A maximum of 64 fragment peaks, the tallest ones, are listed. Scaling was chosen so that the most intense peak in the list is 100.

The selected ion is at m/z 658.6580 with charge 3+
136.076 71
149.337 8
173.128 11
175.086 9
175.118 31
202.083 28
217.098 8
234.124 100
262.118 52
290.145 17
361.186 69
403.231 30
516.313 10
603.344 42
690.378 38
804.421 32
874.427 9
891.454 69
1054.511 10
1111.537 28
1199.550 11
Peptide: NFVISNTSGYSNSSILDR
Confidence: secure
Mods: none; Chemical formula: C84H132N24O31; Intensity explained: 93%; Bond coverage: 12 of 17; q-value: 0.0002; Source protein: Protein farnesyltransferase/geranylgeranyltransferase type-1 subunit alpha (fnta.S, A9ULW7); Location: 234-251; Neutral mass: 1972.952 Da
Fragment matches: 136.076: Y immonium, 175.118: y1, 202.083: internal SN, 234.124: a2, 262.118: b2, 290.145: y2, 361.186: b3, 403.231: y3, 516.313: y4, 603.344: y5, 690.378: y6, 804.421: y7, 874.427: y8-17, 891.454: y8, 1054.511: y9, 1111.537: y10

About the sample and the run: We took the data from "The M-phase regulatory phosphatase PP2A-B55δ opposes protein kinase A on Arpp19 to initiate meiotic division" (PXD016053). Material from Xenopus laevis was analysed. Digestion was done with trypsin. MS/MS acquired on Q Exactive Plus.